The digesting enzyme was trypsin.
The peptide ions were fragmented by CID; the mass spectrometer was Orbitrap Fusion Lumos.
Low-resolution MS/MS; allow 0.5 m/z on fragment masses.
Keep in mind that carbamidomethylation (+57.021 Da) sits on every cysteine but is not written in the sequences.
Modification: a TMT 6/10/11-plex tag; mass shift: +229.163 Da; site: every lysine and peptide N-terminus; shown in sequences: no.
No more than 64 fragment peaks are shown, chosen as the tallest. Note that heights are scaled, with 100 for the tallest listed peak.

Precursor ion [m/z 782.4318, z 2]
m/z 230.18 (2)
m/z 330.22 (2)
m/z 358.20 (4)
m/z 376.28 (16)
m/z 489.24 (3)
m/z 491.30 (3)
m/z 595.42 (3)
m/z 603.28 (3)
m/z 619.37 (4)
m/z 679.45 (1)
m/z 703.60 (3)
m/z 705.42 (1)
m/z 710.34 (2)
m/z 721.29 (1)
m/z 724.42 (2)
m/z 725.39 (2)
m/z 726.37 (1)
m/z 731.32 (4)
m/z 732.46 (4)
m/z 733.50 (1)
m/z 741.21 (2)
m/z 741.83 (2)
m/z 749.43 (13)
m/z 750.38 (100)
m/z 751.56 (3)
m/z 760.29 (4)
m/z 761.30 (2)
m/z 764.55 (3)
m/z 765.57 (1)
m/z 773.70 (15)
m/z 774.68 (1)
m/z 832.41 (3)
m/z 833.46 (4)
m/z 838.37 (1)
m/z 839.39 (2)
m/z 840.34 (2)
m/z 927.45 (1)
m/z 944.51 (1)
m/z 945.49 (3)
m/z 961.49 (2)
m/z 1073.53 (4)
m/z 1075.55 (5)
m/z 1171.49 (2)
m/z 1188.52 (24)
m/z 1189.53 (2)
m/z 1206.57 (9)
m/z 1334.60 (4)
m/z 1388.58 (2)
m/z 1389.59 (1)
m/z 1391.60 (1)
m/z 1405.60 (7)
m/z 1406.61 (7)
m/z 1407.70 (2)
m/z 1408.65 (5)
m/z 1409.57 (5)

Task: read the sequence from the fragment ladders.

With a charge of 2+, the precursor at m/z 782.4318 amounts to 1562.849 Da as a neutral molecule.

y series, read from the C-terminus, starting from water plus a proton (19.018):
y1 376.28: +357.26 = K(+229.16)
y2 491.30: +115.02 = D
y3 619.37: +128.07 = Q
y4 732.46: +113.09 = L/I
y5 833.46: +101.00 = T
y7 1075.55: +242.09 = perhaps E + L/I, or N + Q (order unknown)
y8 1206.57: +131.02 = M
From the last y ion to the whole peptide (MH+): 357.29 = Q with the terminal +229.16

Take a proton (1.007) as the start and read the b series from the N-terminus:
b2 489.24: +488.23 = perhaps C(+57.02) + V, or M + Q, after taking off the terminal +229.16 (order unknown)
b3 603.28: +114.04 = N
b4 731.32: +128.04 = Q
b5 832.41: +101.09 = T
b6 945.49: +113.08 = L/I
b7 1073.53: +128.04 = Q
b8 1188.52: +114.99 = D
Delta (MH+ - H2O - last b): 357.33 = K(+229.16)

The matching sequence is QMNQTLQDK, which has a calculated mass of 1562.849 Da. The steps do not tell L from I, so the letters chosen there are not shown by the ladders.

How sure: 99%
Assigned peaks: 1188.52 = b8+, 376.28 = y1+, 773.70 = parent-H2O++, 1206.57 = y8+, 1075.55 = y7+, 619.37 = y3+, 1073.53 = b7+, 732.46 = y4+, 833.46 = y5+, 731.32 = b4+, 491.30 = y2+, 945.49 = b6+, 832.41 = b5+, 489.24 = b2+, 603.28 = b3+, 330.22 = a1+, 1171.49 = b8-NH3+, 927.45 = b6-H2O+, 733.50 = y4+ iso1